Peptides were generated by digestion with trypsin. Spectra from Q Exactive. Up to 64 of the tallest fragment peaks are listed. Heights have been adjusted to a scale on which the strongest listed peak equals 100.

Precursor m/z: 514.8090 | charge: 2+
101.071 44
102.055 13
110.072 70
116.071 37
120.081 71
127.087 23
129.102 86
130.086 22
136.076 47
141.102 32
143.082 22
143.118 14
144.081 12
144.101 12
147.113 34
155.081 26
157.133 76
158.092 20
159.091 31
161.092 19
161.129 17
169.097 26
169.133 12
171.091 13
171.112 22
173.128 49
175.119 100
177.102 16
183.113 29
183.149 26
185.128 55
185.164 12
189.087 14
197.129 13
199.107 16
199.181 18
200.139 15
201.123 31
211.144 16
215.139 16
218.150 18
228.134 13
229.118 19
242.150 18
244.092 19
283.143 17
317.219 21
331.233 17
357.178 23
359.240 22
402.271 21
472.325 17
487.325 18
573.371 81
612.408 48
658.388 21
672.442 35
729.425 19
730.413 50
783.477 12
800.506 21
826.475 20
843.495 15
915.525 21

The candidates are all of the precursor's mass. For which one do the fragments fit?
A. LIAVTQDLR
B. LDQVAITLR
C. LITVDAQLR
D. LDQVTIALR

D

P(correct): 99%
Peak assignments: 101.071 [Imm-Q] | 158.092 [y1-NH3] | 175.119 [y1] | 201.123 [a2] | 229.118 [b2] | 357.178 [b3] | 359.240 [y3] | 472.325 [y4] | 573.371 [y5] | 672.442 [y6] | 783.477 [y7-NH3] | 800.506 [y7] | 915.525 [y8]